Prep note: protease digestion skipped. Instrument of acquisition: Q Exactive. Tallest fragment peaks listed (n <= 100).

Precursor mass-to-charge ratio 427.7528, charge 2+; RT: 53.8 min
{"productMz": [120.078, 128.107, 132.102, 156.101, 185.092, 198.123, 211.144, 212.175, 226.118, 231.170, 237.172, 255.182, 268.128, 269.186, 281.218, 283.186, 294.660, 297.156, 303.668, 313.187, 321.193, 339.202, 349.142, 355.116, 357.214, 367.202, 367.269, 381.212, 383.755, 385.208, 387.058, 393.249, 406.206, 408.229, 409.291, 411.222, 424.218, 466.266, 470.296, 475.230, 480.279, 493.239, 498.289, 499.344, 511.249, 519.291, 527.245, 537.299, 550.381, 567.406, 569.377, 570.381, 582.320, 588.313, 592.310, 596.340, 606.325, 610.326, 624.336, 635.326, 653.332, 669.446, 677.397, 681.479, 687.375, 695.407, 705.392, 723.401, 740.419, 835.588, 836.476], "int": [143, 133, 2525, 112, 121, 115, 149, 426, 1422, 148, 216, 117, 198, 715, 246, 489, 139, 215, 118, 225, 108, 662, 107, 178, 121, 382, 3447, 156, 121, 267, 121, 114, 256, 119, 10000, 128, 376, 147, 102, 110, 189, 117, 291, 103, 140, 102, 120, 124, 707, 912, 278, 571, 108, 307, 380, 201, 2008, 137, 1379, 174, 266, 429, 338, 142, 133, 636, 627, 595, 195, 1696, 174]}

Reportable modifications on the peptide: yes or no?
Nope.

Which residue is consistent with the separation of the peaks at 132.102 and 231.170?
Here the gap is 99.068, a match for valine (V) with its residue mass of 99.068.

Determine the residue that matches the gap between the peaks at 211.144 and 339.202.
The gap amounts to 128.058; the matching residue is glutamine (Q) at residue mass 128.059.

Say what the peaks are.
132.102 y1 +L, 231.170 y2 +V, 211.144 b2 +LP, 339.202 b3 +Q, 537.299 b5 +PT, 624.336 b6 +S, 723.401 b7 +V, 498.289 y5-H2O, 321.193 b3-H2O, 519.291 b5-H2O, 606.325 b6-H2O, 705.392 b7-H2O, 596.340 a6, 695.407 a7, 385.208 int(PTSV), 424.218 int(PQPT), 511.249 int(PQPTS)

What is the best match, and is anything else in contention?
LPQPTSVL (0.95)

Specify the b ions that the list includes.
b2, b3, b5, b6 and b7.